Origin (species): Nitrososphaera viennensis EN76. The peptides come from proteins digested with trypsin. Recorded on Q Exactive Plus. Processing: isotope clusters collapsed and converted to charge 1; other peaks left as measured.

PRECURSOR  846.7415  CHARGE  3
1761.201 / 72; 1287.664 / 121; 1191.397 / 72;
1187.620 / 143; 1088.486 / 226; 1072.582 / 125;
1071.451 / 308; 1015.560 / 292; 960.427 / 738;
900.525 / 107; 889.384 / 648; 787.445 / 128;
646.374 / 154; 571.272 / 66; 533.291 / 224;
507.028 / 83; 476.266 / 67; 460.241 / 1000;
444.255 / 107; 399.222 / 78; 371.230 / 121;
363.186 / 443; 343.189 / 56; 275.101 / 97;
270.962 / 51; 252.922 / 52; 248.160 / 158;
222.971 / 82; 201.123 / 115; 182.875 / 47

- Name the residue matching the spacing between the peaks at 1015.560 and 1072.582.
  Observed 57.022, residue mass 57.021, matched to glycine (G).

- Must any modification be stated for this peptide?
  Modifications to report: none.

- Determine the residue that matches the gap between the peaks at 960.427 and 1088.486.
  With a residue mass of 128.059, glutamine (Q) matches the gap of 128.059.

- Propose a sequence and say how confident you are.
  LSSRPFVLDGNTYQAGNEEPSEK (0.99)

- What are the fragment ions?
  201.12 (b(2)), 363.19 (y(3)), 444.26 (b(4)), 460.24 (y(4)), 571.27 (y(5)-H2O), 787.45 (b(7)), 889.38 (y(8)), 900.53 (b(8)), 960.43 (y(9)), 1015.56 (b(9)), 1071.45 (y(10)-NH3), 1072.58 (b(10)), 1088.49 (y(10)), 1287.66 (b(12))

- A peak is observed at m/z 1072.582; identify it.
  The peak at m/z 1072.582 is b(10): the first 10 residues (LSSRPFVLDG), charge 1+.

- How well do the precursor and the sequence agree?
  m/z (calc) = 846.7417; error = -0.3 ppm.

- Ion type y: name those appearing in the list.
  y3, y4, y8, y9 and y10.